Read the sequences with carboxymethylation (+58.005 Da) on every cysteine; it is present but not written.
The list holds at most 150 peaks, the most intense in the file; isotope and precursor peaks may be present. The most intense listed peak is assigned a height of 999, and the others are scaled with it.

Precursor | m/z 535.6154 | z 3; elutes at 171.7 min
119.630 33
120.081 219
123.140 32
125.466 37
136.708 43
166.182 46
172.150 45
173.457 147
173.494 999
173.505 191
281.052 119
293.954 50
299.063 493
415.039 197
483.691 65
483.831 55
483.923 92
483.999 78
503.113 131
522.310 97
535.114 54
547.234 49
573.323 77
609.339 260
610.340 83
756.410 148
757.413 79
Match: ASTFLTDLFSTVFR - low
Fragment ions:
* 522.310 = y4
* 609.339 = y5
* 756.410 = y6
* 120.081 = imm. F
* 610.340 = y5 isotope
* 757.413 = y6 isotope

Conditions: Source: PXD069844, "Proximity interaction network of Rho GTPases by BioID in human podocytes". The sample was sourced from Homo sapiens. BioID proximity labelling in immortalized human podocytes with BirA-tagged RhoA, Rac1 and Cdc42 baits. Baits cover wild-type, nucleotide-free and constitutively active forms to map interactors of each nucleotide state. Sample conditions: material: immortalized podocytes, streptavidin pulldown; treatment: BioID bait Rac1; genotype: nucleotide-free mutant. Cleaved with trypsin. Run on Orbitrap Fusion.